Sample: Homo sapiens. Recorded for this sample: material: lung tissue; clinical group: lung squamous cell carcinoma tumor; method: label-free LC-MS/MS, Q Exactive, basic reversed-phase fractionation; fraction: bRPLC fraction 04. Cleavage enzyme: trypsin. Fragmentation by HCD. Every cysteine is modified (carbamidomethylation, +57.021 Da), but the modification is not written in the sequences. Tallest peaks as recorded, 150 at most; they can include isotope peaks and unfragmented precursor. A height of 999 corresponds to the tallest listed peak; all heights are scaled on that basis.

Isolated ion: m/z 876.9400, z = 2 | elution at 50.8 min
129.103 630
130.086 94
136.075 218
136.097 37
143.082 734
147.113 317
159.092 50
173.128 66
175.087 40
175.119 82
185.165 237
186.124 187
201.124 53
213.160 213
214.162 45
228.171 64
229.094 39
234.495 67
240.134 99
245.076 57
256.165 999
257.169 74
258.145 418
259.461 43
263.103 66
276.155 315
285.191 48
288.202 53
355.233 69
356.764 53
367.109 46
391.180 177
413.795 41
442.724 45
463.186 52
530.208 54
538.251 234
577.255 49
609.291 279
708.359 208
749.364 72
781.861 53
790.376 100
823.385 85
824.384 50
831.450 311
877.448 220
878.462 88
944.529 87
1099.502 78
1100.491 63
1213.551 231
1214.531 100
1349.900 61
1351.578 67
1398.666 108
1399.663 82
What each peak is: 256.17: b2 | 143.08: b1 | 129.10: y1-18 | 258.15: y2-18 | 147.11: y1 | 276.16: y2 | 609.29: y5 | 185.17: internal-LV-28 | 538.25: y4 | 1213.55: y10 | 213.16: internal-LV | 708.36: y6 | 186.12: internal-GK | 391.18: y3 | 1398.67: y12 | 130.09: y1-17 | 823.39: y7 | 1399.66: y12 13C | 1099.50: y9 | 257.17: b2 13C | 749.36: y13^2 | 355.23: b3 | 263.10: internal-FD | 228.17: a2 | 245.08: internal-ED | 463.19: internal-AFDE | 824.38: y7 13C | 285.19: internal-VGK | 214.16: internal-LV 13C
Putative IDs: {"(carb)-VLVGKNFEDVAFDEK": "99%"}
PTMs: carbamylation on the N-terminus | Formula: C79H121N19O26 | Error: -4.3 ppm | Share of listed intensity explained: 73% | Backbone bonds with an ion: 12 of 14 | Species: Homo sapiens | Neutral mass: 1751.865 Da | Stretches of unproven order: G4-K5, F7-E8